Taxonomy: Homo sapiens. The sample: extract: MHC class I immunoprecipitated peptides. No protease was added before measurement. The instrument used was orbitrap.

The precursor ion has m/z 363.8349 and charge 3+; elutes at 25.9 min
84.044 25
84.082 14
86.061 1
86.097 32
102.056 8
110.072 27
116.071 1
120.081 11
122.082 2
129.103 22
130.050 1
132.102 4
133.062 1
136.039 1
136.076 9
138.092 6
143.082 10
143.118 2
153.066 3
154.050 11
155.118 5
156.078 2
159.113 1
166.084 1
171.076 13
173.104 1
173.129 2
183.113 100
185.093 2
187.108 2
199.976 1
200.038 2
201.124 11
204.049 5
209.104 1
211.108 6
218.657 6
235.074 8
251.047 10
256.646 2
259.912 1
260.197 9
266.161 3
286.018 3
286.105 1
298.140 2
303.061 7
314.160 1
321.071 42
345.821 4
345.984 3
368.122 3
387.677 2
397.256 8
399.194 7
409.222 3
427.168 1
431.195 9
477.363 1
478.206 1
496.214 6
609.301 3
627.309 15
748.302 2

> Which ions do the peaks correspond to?
  132.102 y1
  260.197 y2
  397.256 y3
  256.646 y4 2+
  627.309 y5
  314.160 y5 2+
  387.677 y6 2+
  431.195 y7 2+
  609.301 y5-H2O
  399.194 y7-CH4SO 2+
  211.108 b2-H2O
  298.140 b3-H2O
  102.056 a1
  201.124 a2
  368.122 internal DDH
  496.214 internal DDHK
  84.044 imm. E-H2O
  84.082 imm. K-NH3
  86.097 imm. L/I
  110.072 imm. H

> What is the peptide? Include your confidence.
EVSM[Oxidation]DDHKL (confidence 99%)

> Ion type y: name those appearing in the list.
y1, y2, y3, y4, y5, y6 and y7.

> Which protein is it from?
Sodium/potassium-transporting ATPase subunit alpha-1 (ATP1A1, P05023), residues 38 to 46.

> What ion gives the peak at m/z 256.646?
Peak at m/z 256.646, assigned y4 2+: the last 4 residues (DHKL), charge 2+.

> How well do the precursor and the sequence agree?
The deviation from the calculated m/z of 363.8342 is +1.9 ppm.